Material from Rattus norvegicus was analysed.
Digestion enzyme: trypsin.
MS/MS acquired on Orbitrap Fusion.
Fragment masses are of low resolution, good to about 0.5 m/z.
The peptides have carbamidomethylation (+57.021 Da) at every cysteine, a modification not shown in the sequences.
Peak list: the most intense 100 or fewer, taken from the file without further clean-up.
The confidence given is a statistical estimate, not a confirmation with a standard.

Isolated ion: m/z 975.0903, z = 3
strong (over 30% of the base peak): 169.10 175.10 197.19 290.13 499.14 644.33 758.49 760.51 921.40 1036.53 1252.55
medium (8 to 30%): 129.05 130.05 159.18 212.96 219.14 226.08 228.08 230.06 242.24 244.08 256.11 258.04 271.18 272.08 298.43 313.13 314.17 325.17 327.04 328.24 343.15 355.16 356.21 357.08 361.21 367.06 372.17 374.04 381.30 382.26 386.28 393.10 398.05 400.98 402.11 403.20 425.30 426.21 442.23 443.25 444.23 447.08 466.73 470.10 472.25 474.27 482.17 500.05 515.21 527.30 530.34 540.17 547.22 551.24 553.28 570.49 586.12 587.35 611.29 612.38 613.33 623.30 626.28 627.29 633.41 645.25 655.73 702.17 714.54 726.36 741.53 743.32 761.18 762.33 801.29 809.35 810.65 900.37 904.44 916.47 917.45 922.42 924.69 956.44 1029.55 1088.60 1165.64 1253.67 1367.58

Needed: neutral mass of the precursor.
The value is 2922.249 Da, the product of (m/z − 1.00728) and 3.

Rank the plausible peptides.
MSAQENVPVMNGVAGADSEDYNPWADR (99%)

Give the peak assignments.
  175.10 y1
  361.21 y3
  644.33 y5
  758.49 y6
  921.40 y7
  1036.53 y8
  1165.64 y9
  1252.55 y10
  1367.58 y11
  219.14 b2
  760.51 b7
  956.44 b9
  343.15 y3-H2O
  626.28 y5-H2O
  904.44 y7-NH3
  290.13 y2 or b3
  547.22 y4 or b5
  743.32 b15++ or b7-NH3
  159.18 imm(W)
  645.25 y5 iso1
  922.42 y7 iso1

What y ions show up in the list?
y1, y3, y5, y6, y7, y8, y9, y10 and y11.

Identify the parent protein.
BAR/IMD domain-containing adapter protein 2 (Baiap2, Q6GMN2), residues 291 to 317.